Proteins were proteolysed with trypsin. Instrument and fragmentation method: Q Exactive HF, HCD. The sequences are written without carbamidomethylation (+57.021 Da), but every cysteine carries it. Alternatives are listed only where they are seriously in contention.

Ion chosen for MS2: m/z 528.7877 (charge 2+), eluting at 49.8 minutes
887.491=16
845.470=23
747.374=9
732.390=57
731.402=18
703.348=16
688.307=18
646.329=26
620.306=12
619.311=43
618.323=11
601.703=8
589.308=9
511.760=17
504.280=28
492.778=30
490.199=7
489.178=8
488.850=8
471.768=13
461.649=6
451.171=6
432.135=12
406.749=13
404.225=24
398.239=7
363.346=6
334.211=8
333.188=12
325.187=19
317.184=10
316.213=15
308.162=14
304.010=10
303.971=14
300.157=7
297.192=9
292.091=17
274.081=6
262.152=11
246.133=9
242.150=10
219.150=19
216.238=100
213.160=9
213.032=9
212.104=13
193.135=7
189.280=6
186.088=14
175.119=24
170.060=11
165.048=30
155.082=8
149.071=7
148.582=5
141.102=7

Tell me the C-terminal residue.
That is arginine (R).

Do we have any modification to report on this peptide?
The answer is no.

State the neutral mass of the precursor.
The neutral mass is 1055.561 Da, from (m/z − 1.00728) × 2.

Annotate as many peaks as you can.
175.119 → y(1)
212.104 → b(2)
297.192 → a(3)
308.162 → b(3)-NH3
325.187 → b(3)
471.768 → y(8)(2+)
504.280 → y(4)
619.311 → y(5)
732.390 → y(6)
845.470 → y(7)

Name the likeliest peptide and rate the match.
NPLIDTVER (99%)

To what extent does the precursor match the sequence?
Calc. m/z 528.7878, error -0.3 ppm.

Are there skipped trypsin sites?
No, none.

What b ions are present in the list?
b2 and b3.

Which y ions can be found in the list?
y1, y4, y5, y6, y7 and y8.